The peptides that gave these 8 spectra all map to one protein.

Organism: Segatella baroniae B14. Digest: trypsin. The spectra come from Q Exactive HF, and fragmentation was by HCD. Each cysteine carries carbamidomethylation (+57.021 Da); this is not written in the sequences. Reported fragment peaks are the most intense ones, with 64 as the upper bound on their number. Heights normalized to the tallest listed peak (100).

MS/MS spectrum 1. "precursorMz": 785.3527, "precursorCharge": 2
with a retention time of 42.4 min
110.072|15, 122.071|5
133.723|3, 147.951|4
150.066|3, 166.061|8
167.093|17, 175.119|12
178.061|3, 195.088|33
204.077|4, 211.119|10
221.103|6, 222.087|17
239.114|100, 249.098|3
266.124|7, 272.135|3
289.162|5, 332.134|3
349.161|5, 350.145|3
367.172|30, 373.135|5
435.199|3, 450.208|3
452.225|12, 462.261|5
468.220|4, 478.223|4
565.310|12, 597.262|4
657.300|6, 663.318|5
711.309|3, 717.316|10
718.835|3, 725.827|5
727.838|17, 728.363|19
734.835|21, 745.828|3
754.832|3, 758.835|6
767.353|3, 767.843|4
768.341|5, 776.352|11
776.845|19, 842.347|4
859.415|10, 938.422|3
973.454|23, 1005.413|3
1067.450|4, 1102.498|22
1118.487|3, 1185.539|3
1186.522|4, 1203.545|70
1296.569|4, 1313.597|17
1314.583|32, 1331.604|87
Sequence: THQTENMYLYNR
Estimated confidence: high
Assignments:
110.072|15 = imm H, 122.071|5 = unknown
133.723|3 = unknown, 147.951|4 = unknown
150.066|3 = unknown, 166.061|8 = unknown
167.093|17 = unknown, 175.119|12 = y1
178.061|3 = unknown, 195.088|33 = unknown
204.077|4 = unknown, 211.119|10 = a2
221.103|6 = b2-H2O, 222.087|17 = unknown
239.114|100 = b2, 249.098|3 = unknown
266.124|7 = HQ internal, 272.135|3 = y2-NH3
289.162|5 = y2, 332.134|3 = unknown
349.161|5 = b3-H2O, 350.145|3 = b3-NH3
367.172|30 = b3, 373.135|5 = unknown
435.199|3 = y3-NH3, 450.208|3 = b4-H2O
452.225|12 = y3, 462.261|5 = unknown
468.220|4 = b4, 478.223|4 = unknown
565.310|12 = y4, 597.262|4 = b5
657.300|6 = y10-H2O 2+, 663.318|5 = unknown
711.309|3 = b6, 717.316|10 = unknown
718.835|3 = unknown, 725.827|5 = y11-H2O 2+
727.838|17 = unknown, 728.363|19 = unknown
734.835|21 = y11 2+, 745.828|3 = unknown
754.832|3 = unknown, 758.835|6 = unknown
767.353|3 = unknown, 767.843|4 = unknown
768.341|5 = unknown, 776.352|11 = prec-H2O 2+
776.845|19 = prec-NH3 2+, 842.347|4 = b7
859.415|10 = y6, 938.422|3 = unknown
973.454|23 = y7, 1005.413|3 = b8
1067.450|4 = unknown, 1102.498|22 = y8
1118.487|3 = b9, 1185.539|3 = y9-H2O
1186.522|4 = y9-NH3, 1203.545|70 = y9
1296.569|4 = unknown, 1313.597|17 = y10-H2O
1314.583|32 = y10-NH3, 1331.604|87 = y10

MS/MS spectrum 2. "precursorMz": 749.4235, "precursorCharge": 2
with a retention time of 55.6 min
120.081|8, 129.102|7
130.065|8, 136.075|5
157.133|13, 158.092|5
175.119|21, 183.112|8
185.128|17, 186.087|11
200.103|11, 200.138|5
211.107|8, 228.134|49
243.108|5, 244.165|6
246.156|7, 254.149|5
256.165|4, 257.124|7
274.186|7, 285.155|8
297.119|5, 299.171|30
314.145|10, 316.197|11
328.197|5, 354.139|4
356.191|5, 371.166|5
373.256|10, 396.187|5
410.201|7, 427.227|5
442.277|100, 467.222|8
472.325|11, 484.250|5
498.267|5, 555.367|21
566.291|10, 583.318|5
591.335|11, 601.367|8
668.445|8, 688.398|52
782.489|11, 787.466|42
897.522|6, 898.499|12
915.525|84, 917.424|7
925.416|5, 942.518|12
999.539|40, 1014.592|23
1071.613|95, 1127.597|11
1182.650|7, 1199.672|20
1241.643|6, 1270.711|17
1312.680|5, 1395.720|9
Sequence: LNAQGVQVSEVVVR
Estimated confidence: very high
Assignments:
120.081|8 = unknown, 129.102|7 = unknown
130.065|8 = unknown, 136.075|5 = unknown
157.133|13 = unknown, 158.092|5 = y1-NH3
175.119|21 = y1, 183.112|8 = unknown
185.128|17 = unknown, 186.087|11 = NA internal
200.103|11 = AQ internal, 200.138|5 = a2
211.107|8 = b2-NH3, 228.134|49 = b2
243.108|5 = unknown, 244.165|6 = unknown
246.156|7 = unknown, 254.149|5 = unknown
256.165|4 = unknown, 257.124|7 = AQG internal
274.186|7 = y2, 285.155|8 = QGV internal
297.119|5 = unknown, 299.171|30 = b3
314.145|10 = NAQ internal, 316.197|11 = unknown
328.197|5 = unknown, 354.139|4 = unknown
356.191|5 = AQGV internal, 371.166|5 = NAQG internal
373.256|10 = y3, 396.187|5 = unknown
410.201|7 = b4-NH3, 427.227|5 = b4
442.277|100 = unknown, 467.222|8 = b5-NH3
472.325|11 = y4, 484.250|5 = b5
498.267|5 = unknown, 555.367|21 = unknown
566.291|10 = b6-NH3, 583.318|5 = b6
591.335|11 = y11-H2O 2+, 601.367|8 = y5
668.445|8 = unknown, 688.398|52 = y6
782.489|11 = unknown, 787.466|42 = y7
897.522|6 = unknown, 898.499|12 = y8-NH3
915.525|84 = y8, 917.424|7 = unknown
925.416|5 = unknown, 942.518|12 = unknown
999.539|40 = unknown, 1014.592|23 = y9
1071.613|95 = y10, 1127.597|11 = unknown
1182.650|7 = y11-NH3, 1199.672|20 = y11
1241.643|6 = unknown, 1270.711|17 = y12
1312.680|5 = unknown, 1395.720|9 = unknown

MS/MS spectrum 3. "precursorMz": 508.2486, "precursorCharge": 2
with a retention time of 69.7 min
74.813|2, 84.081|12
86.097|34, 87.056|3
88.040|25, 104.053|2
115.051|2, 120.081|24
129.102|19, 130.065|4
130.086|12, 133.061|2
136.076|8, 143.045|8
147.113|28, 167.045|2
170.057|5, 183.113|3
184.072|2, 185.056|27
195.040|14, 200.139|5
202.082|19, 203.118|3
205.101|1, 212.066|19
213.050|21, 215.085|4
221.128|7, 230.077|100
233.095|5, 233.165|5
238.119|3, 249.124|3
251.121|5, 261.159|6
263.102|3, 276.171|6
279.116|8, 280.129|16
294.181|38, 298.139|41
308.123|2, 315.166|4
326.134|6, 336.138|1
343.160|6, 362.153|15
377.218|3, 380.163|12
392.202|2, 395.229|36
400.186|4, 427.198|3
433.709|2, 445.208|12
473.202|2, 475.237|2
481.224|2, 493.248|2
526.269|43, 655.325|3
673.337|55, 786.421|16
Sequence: DNIFMTFK
Estimated confidence: very high
Assignments:
74.813|2 = unknown, 84.081|12 = imm K-NH3
86.097|34 = imm L/I, 87.056|3 = imm N
88.040|25 = a1, 104.053|2 = imm M
115.051|2 = unknown, 120.081|24 = imm F
129.102|19 = y1-H2O, 130.065|4 = unknown
130.086|12 = y1-NH3, 133.061|2 = unknown
136.076|8 = unknown, 143.045|8 = unknown
147.113|28 = y1, 167.045|2 = unknown
170.057|5 = unknown, 183.113|3 = unknown
184.072|2 = unknown, 185.056|27 = unknown
195.040|14 = unknown, 200.139|5 = unknown
202.082|19 = a2, 203.118|3 = unknown
205.101|1 = MT-CO internal, 212.066|19 = b2-H2O
213.050|21 = b2-NH3, 215.085|4 = MT-H2O internal
221.128|7 = TF-CO internal, 230.077|100 = b2
233.095|5 = MT internal, 233.165|5 = IF-CO internal
238.119|3 = unknown, 249.124|3 = TF internal
251.121|5 = FM-CO internal, 261.159|6 = IF internal
263.102|3 = unknown, 276.171|6 = y2-H2O
279.116|8 = FM internal, 280.129|16 = unknown
294.181|38 = y2, 298.139|41 = unknown
308.123|2 = unknown, 315.166|4 = a3
326.134|6 = b3-NH3, 336.138|1 = unknown
343.160|6 = b3, 362.153|15 = FMT-H2O internal
377.218|3 = y3-H2O, 380.163|12 = FMT internal
392.202|2 = IFM internal, 395.229|36 = y3
400.186|4 = unknown, 427.198|3 = unknown
433.709|2 = unknown, 445.208|12 = unknown
473.202|2 = b4-NH3, 475.237|2 = unknown
481.224|2 = unknown, 493.248|2 = IFMT internal
526.269|43 = y4, 655.325|3 = y5-H2O
673.337|55 = y5, 786.421|16 = y6

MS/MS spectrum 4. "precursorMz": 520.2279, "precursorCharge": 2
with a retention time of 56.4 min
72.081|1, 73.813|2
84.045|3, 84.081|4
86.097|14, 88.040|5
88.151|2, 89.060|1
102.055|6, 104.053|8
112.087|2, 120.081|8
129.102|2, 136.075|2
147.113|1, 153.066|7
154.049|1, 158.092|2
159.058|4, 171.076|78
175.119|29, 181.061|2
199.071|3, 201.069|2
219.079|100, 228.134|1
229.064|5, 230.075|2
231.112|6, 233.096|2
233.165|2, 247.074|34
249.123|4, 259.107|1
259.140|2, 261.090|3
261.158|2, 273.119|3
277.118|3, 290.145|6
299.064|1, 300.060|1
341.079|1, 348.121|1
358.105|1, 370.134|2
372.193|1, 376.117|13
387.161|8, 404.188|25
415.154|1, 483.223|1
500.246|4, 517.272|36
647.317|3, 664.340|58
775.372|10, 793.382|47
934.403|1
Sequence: DMEFLNDR
Estimated confidence: very high
Assignments:
72.081|1 = unknown, 73.813|2 = unknown
84.045|3 = imm E-H2O, 84.081|4 = unknown
86.097|14 = imm L/I, 88.040|5 = a1
88.151|2 = unknown, 89.060|1 = unknown
102.055|6 = imm E, 104.053|8 = imm M
112.087|2 = imm R-NH3, 120.081|8 = imm F
129.102|2 = unknown, 136.075|2 = unknown
147.113|1 = unknown, 153.066|7 = unknown
154.049|1 = unknown, 158.092|2 = y1-NH3
159.058|4 = unknown, 171.076|78 = unknown
175.119|29 = y1, 181.061|2 = unknown
199.071|3 = unknown, 201.069|2 = unknown
219.079|100 = a2, 228.134|1 = LN internal
229.064|5 = b2-H2O, 230.075|2 = ND internal
231.112|6 = unknown, 233.096|2 = ME-CO internal
233.165|2 = FL-CO internal, 247.074|34 = b2
249.123|4 = EF-CO internal, 259.107|1 = EF-H2O internal
259.140|2 = y4 2+, 261.090|3 = ME internal
261.158|2 = FL internal, 273.119|3 = y2-NH3
277.118|3 = EF internal, 290.145|6 = y2
299.064|1 = unknown, 300.060|1 = unknown
341.079|1 = unknown, 348.121|1 = a3
358.105|1 = b3-H2O, 370.134|2 = unknown
372.193|1 = unknown, 376.117|13 = b3
387.161|8 = y3-NH3, 404.188|25 = y3
415.154|1 = unknown, 483.223|1 = unknown
500.246|4 = y4-NH3, 517.272|36 = y4
647.317|3 = y5-NH3, 664.340|58 = y5
775.372|10 = y6-H2O, 793.382|47 = y6
934.403|1 = unknown

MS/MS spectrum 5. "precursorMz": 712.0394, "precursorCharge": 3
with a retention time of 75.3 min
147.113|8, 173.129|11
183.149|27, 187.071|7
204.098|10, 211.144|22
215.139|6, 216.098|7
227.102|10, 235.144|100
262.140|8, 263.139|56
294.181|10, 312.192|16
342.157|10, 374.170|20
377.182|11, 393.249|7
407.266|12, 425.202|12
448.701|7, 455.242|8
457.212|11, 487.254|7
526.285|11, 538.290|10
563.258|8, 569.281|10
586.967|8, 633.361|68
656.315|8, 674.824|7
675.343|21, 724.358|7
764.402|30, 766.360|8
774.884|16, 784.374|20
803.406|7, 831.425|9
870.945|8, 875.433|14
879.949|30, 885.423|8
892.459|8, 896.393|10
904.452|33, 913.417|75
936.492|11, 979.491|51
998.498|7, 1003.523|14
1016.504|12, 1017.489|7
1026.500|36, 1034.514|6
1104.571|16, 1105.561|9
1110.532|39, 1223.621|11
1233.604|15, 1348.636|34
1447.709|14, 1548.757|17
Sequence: YVLPLTVDETVTQHLYDK
Estimated confidence: very high
Assignments:
147.113|8 = y1, 173.129|11 = unknown
183.149|27 = LP-CO internal, 187.071|7 = unknown
204.098|10 = y3-H2O 2+, 211.144|22 = LP internal
215.139|6 = LT internal, 216.098|7 = unknown
227.102|10 = unknown, 235.144|100 = a2
262.140|8 = y2, 263.139|56 = b2
294.181|10 = PLT-H2O internal, 312.192|16 = PLT internal
342.157|10 = unknown, 374.170|20 = unknown
377.182|11 = unknown, 393.249|7 = unknown
407.266|12 = unknown, 425.202|12 = y3
448.701|7 = unknown, 455.242|8 = unknown
457.212|11 = unknown, 487.254|7 = unknown
526.285|11 = PLTVD internal, 538.290|10 = y4
563.258|8 = unknown, 569.281|10 = unknown
586.967|8 = y15 3+, 633.361|68 = unknown
656.315|8 = unknown, 674.824|7 = y11 2+
675.343|21 = y5, 724.358|7 = y12 2+
764.402|30 = unknown, 766.360|8 = y13-NH3 2+
774.884|16 = y13 2+, 784.374|20 = unknown
803.406|7 = y6, 831.425|9 = y14 2+
870.945|8 = y15-H2O 2+, 875.433|14 = unknown
879.949|30 = y15 2+, 885.423|8 = unknown
892.459|8 = unknown, 896.393|10 = unknown
904.452|33 = y7, 913.417|75 = unknown
936.492|11 = y16 2+, 979.491|51 = unknown
998.498|7 = unknown, 1003.523|14 = y8
1016.504|12 = unknown, 1017.489|7 = unknown
1026.500|36 = unknown, 1034.514|6 = unknown
1104.571|16 = y9, 1105.561|9 = unknown
1110.532|39 = unknown, 1223.621|11 = unknown
1233.604|15 = y10, 1348.636|34 = y11
1447.709|14 = y12, 1548.757|17 = y13
Likely also present: FGHLNSQEIMSQMPEFIK [z=3] - b3 342.157, y3 407.266, b4 455.242, b5 569.281, y5 633.361, b6 656.315, y6 764.402, b7 784.374, y7 892.459, b8 913.417, y8 979.491, b9 1026.500, y9 1110.532, y10 1223.621

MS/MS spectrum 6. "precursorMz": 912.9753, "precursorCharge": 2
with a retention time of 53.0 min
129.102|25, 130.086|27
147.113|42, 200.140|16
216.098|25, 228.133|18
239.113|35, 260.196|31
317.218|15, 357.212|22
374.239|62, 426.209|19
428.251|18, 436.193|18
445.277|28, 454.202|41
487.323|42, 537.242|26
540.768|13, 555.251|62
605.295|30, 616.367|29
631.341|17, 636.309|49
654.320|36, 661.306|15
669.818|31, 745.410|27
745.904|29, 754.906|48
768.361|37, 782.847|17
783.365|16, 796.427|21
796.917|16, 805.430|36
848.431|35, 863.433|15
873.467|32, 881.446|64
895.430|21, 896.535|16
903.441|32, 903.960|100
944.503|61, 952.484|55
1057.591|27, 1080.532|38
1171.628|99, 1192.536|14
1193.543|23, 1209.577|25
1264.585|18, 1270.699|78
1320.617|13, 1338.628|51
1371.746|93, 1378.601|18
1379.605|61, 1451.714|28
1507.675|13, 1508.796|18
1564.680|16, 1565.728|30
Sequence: SQTHTVNLAQEEINIK
Estimated confidence: very high
Assignments:
129.102|25 = y1-H2O, 130.086|27 = y1-NH3
147.113|42 = y1, 200.140|16 = NL-CO internal
216.098|25 = b2, 228.133|18 = NL internal
239.113|35 = TH internal, 260.196|31 = y2
317.218|15 = unknown, 357.212|22 = y3-NH3
374.239|62 = y3, 426.209|19 = a4
428.251|18 = TVNL internal, 436.193|18 = b4-H2O
445.277|28 = unknown, 454.202|41 = b4
487.323|42 = y4, 537.242|26 = b5-H2O
540.768|13 = unknown, 555.251|62 = b5
605.295|30 = b11 2+, 616.367|29 = y5
631.341|17 = unknown, 636.309|49 = b6-H2O
654.320|36 = b6, 661.306|15 = b12-NH3 2+
669.818|31 = b12 2+, 745.410|27 = y6
745.904|29 = y13-H2O 2+, 754.906|48 = y13 2+
768.361|37 = b7, 782.847|17 = unknown
783.365|16 = unknown, 796.427|21 = y14-H2O 2+
796.917|16 = y14-NH3 2+, 805.430|36 = y14 2+
848.431|35 = unknown, 863.433|15 = b8-H2O
873.467|32 = y7, 881.446|64 = b8
895.430|21 = unknown, 896.535|16 = unknown
903.441|32 = unknown, 903.960|100 = unknown
944.503|61 = y8, 952.484|55 = b9
1057.591|27 = y9, 1080.532|38 = b10
1171.628|99 = y10, 1192.536|14 = unknown
1193.543|23 = unknown, 1209.577|25 = b11
1264.585|18 = unknown, 1270.699|78 = y11
1320.617|13 = b12-H2O, 1338.628|51 = b12
1371.746|93 = y12, 1378.601|18 = unknown
1379.605|61 = unknown, 1451.714|28 = b13
1507.675|13 = unknown, 1508.796|18 = y13
1564.680|16 = unknown, 1565.728|30 = unknown

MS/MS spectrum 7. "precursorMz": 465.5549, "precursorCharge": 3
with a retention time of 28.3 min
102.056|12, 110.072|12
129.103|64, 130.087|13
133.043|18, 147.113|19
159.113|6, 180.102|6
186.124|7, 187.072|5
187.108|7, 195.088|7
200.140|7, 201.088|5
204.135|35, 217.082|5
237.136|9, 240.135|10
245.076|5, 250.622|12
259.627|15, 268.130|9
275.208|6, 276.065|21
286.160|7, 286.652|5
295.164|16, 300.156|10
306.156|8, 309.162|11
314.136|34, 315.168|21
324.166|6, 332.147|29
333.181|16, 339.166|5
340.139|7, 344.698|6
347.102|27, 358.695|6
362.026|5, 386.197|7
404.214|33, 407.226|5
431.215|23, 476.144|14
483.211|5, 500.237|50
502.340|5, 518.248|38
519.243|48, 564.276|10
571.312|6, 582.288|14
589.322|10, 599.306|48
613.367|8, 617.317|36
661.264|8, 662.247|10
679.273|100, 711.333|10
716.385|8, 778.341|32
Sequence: GHHVSVVCDAEGK
Estimated confidence: very high
Assignments:
102.056|12 = imm E, 110.072|12 = imm H
129.103|64 = y1-H2O, 130.087|13 = y1-NH3
133.043|18 = imm C(cam), 147.113|19 = y1
159.113|6 = unknown, 180.102|6 = unknown
186.124|7 = y2-H2O, 187.072|5 = DA internal
187.108|7 = y2-NH3, 195.088|7 = b2
200.140|7 = unknown, 201.088|5 = AE internal
204.135|35 = y2, 217.082|5 = unknown
237.136|9 = HV internal, 240.135|10 = unknown
245.076|5 = unknown, 250.622|12 = b5-H2O 2+
259.627|15 = b5 2+, 268.130|9 = unknown
275.208|6 = unknown, 276.065|21 = CD internal
286.160|7 = unknown, 286.652|5 = unknown
295.164|16 = unknown, 300.156|10 = b6-H2O 2+
306.156|8 = HVS-H2O internal, 309.162|11 = b6 2+
314.136|34 = b3-H2O, 315.168|21 = y3-H2O
324.166|6 = HVS internal, 332.147|29 = b3
333.181|16 = y3, 339.166|5 = unknown
340.139|7 = y6 2+, 344.698|6 = unknown
347.102|27 = CDA internal, 358.695|6 = b7 2+
362.026|5 = unknown, 386.197|7 = unknown
404.214|33 = y4, 407.226|5 = unknown
431.215|23 = b4, 476.144|14 = CDAE internal
483.211|5 = unknown, 500.237|50 = b5-H2O
502.340|5 = unknown, 518.248|38 = b5
519.243|48 = y5, 564.276|10 = unknown
571.312|6 = unknown, 582.288|14 = unknown
589.322|10 = a6, 599.306|48 = b6-H2O
613.367|8 = unknown, 617.317|36 = b6
661.264|8 = y6-H2O, 662.247|10 = y6-NH3
679.273|100 = y6, 711.333|10 = unknown
716.385|8 = b7, 778.341|32 = y7

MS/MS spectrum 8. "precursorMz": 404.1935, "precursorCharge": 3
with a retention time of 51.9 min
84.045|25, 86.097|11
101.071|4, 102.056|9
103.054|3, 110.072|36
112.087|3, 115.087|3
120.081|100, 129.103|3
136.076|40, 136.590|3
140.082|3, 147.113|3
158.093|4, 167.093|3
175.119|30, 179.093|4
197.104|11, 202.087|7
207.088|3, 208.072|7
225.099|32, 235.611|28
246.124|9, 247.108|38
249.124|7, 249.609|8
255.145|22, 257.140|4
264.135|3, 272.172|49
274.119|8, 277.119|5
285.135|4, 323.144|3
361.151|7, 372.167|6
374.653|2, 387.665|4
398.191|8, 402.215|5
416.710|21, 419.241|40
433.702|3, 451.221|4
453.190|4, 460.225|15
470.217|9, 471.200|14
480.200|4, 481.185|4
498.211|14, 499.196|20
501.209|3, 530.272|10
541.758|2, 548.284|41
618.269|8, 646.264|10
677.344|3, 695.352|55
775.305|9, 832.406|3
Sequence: QYSHFEFPR
Estimated confidence: very high
Assignments:
84.045|25 = imm E-H2O, 86.097|11 = unknown
101.071|4 = a1, 102.056|9 = imm E
103.054|3 = unknown, 110.072|36 = imm H
112.087|3 = imm R-NH3, 115.087|3 = unknown
120.081|100 = imm F, 129.103|3 = unknown
136.076|40 = imm Y, 136.590|3 = y2 2+
140.082|3 = unknown, 147.113|3 = unknown
158.093|4 = y1-NH3, 167.093|3 = unknown
175.119|30 = y1, 179.093|4 = unknown
197.104|11 = SH-CO internal, 202.087|7 = unknown
207.088|3 = SH-H2O internal, 208.072|7 = unknown
225.099|32 = SH internal, 235.611|28 = unknown
246.124|9 = unknown, 247.108|38 = unknown
249.124|7 = FE-CO internal, 249.609|8 = b4-H2O 2+
255.145|22 = y2-NH3, 257.140|4 = HF-CO internal
264.135|3 = a2, 272.172|49 = y2
274.119|8 = b2-H2O, 277.119|5 = FE internal
285.135|4 = HF internal, 323.144|3 = b5-H2O 2+
361.151|7 = b3-H2O, 372.167|6 = SHF internal
374.653|2 = unknown, 387.665|4 = b6-H2O 2+
398.191|8 = prec-H2O 3+, 402.215|5 = y3-NH3
416.710|21 = y6 2+, 419.241|40 = y3
433.702|3 = unknown, 451.221|4 = y7-H2O 2+
453.190|4 = unknown, 460.225|15 = y7 2+
470.217|9 = unknown, 471.200|14 = unknown
480.200|4 = unknown, 481.185|4 = unknown
498.211|14 = b4-H2O, 499.196|20 = b4-NH3
501.209|3 = SHFE internal, 530.272|10 = y4-H2O
541.758|2 = y8 2+, 548.284|41 = y4
618.269|8 = unknown, 646.264|10 = b5-NH3
677.344|3 = y5-H2O, 695.352|55 = y5
775.305|9 = b6-NH3, 832.406|3 = y6

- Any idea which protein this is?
  Uncharacterized protein (PBR_1709, D8DV93).

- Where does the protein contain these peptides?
  GHHVSVVCDAEGK (45-57), SQTHTVNLAQEEINIK (77-92), LNAQGVQVSEVVVR (93-106), YVLPLTVDETVTQHLYDK (179-196), QYSHFEFPR (514-522), DNIFMTFK (546-553), THQTENMYLYNR (554-565), DMEFLNDR (721-728).

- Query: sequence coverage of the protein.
  They cover 12% of the protein, 98 of its 840 residues.